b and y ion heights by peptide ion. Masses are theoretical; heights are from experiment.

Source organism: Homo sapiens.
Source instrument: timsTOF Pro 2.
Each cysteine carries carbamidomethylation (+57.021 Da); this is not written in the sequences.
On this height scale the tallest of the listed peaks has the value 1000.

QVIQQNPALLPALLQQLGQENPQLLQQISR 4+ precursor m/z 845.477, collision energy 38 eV
mass 503.29 | RelativeIntensity 453 | annotation y(4)
mass 541.82 | RelativeIntensity 761 | annotation y(9)^2+
mass 597.34 | RelativeIntensity 393 | annotation b(5)
mass 598.84 | RelativeIntensity 744 | annotation y(10)^2+
mass 631.35 | RelativeIntensity 547 | annotation y(5)
mass 711.38 | RelativeIntensity 590 | annotation b(6)
mass 744.44 | RelativeIntensity 171 | annotation y(6)
mass 857.52 | RelativeIntensity 171 | annotation y(7)
mass 879.47 | RelativeIntensity 282 | annotation b(8)
mass 992.55 | RelativeIntensity 573 | annotation b(9)
mass 1053.59 | RelativeIntensity 299 | annotation y(18)^2+
mass 1082.63 | RelativeIntensity 556 | annotation y(9)
mass 1105.64 | RelativeIntensity 1000 | annotation b(10)
mass 1137.63 | RelativeIntensity 427 | annotation y(20)^2+
mass 1196.67 | RelativeIntensity 273 | annotation y(10)
mass 1386.81 | RelativeIntensity 470 | annotation b(13)

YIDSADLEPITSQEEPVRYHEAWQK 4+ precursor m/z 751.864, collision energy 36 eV
mass 277.15 | RelativeIntensity 94 | annotation b(2)
mass 392.18 | RelativeIntensity 361 | annotation b(3)
mass 461.25 | RelativeIntensity 257 | annotation y(3)
mass 532.29 | RelativeIntensity 225 | annotation y(4)
mass 550.25 | RelativeIntensity 141 | annotation b(5)
mass 657.34 | RelativeIntensity 361 | annotation y(10)^2+
mass 665.28 | RelativeIntensity 581 | annotation b(6)
mass 721.86 | RelativeIntensity 419 | annotation y(11)^2+
mass 786.38 | RelativeIntensity 288 | annotation y(12)^2+
mass 893.93 | RelativeIntensity 215 | annotation y(14)^2+
mass 907.40 | RelativeIntensity 225 | annotation b(8)
mass 944.45 | RelativeIntensity 283 | annotation y(15)^2+
mass 1000.99 | RelativeIntensity 319 | annotation y(16)^2+
mass 1049.52 | RelativeIntensity 1000 | annotation y(17)^2+
mass 1114.04 | RelativeIntensity 419 | annotation y(18)^2+
mass 1117.54 | RelativeIntensity 199 | annotation b(10)
mass 1117.55 | RelativeIntensity 68 | annotation y(8)
mass 1216.62 | RelativeIntensity 257 | annotation y(9)
mass 1228.10 | RelativeIntensity 534 | annotation y(20)^2+
mass 1263.62 | RelativeIntensity 602 | annotation y(21)^2+
mass 1571.76 | RelativeIntensity 246 | annotation y(12)

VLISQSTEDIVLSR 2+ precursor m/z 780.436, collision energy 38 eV
mass 213.16 | RelativeIntensity 522 | annotation b(2)
mass 326.24 | RelativeIntensity 789 | annotation b(3)
mass 375.24 | RelativeIntensity 500 | annotation y(3)
mass 413.28 | RelativeIntensity 678 | annotation b(4)
mass 474.30 | RelativeIntensity 900 | annotation y(4)
mass 541.33 | RelativeIntensity 1000 | annotation b(5)
mass 587.39 | RelativeIntensity 522 | annotation y(5)
mass 628.37 | RelativeIntensity 433 | annotation b(6)
mass 702.41 | RelativeIntensity 667 | annotation y(6)
mass 831.46 | RelativeIntensity 433 | annotation y(7)
mass 932.50 | RelativeIntensity 200 | annotation y(8)
mass 973.48 | RelativeIntensity 411 | annotation b(9)
mass 1019.54 | RelativeIntensity 478 | annotation y(9)
mass 1147.60 | RelativeIntensity 100 | annotation y(10)
mass 1234.63 | RelativeIntensity 489 | annotation y(11)
mass 1347.71 | RelativeIntensity 622 | annotation y(12)